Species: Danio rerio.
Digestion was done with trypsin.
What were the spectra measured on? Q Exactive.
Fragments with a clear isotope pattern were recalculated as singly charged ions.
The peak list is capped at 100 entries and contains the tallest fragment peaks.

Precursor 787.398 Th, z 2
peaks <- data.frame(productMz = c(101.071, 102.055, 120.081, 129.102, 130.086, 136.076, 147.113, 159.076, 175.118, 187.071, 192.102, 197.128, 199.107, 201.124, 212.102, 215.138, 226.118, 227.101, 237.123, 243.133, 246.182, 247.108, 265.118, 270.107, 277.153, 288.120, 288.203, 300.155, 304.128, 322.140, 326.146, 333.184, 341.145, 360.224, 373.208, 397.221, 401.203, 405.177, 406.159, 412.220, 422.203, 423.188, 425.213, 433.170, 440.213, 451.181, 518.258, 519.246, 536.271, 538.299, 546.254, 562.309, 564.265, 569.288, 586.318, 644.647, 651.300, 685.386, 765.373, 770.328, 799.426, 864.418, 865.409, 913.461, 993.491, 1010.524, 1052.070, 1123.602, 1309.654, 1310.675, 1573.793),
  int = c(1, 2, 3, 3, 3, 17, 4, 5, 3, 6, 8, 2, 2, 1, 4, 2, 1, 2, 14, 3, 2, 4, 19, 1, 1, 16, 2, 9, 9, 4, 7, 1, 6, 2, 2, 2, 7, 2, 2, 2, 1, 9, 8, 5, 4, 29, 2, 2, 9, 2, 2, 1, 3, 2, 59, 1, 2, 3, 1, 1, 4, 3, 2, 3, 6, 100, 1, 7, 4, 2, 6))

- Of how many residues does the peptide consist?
  Its length is 14 residues.

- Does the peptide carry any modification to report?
  Negative.

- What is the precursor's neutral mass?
  The value is 1572.781 Da, the product of (m/z − 1.00728) and 2.

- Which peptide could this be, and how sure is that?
  YTGEIPNNVPENVK
Match probability: 0.99

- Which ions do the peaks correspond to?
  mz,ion
102.055,imm(E)
129.102,y1-H2O
130.086,y1-NH3
136.076,imm(Y)
147.113,y1
159.076,int(TG)
187.071,int(GE)
197.128,int(VP)
199.107,int(PE-CO)
212.102,int(PN)
215.138,int(EI-CO)
227.101,int(PE)
237.123,a2
243.133,int(EI)
246.182,y2
247.108,b2-H2O
265.118,b2
270.107,int(TGE-H2O)
288.120,int(TGE)
300.155,int(GEI)
304.128,b3-H2O
322.140,b3
326.146,int(PNN)
341.145,int(PEN)
360.224,y3
401.203,int(TGEI)
423.188,a4
425.213,int(PNNV)
433.170,b4-H2O
440.213,int(NVPE)
451.181,b4
536.271,a5
546.254,b5-H2O
562.309,y10++
564.265,b5
569.288,y5-NH3
586.318,y5
685.386,y6
799.426,y7
993.491,y9-NH3
1010.524,y9
1123.602,y10

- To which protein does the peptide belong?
  glucuronosyltransferase (ugt1b7, D3XD69), residues 352 to 365 (shared; other genes: 4).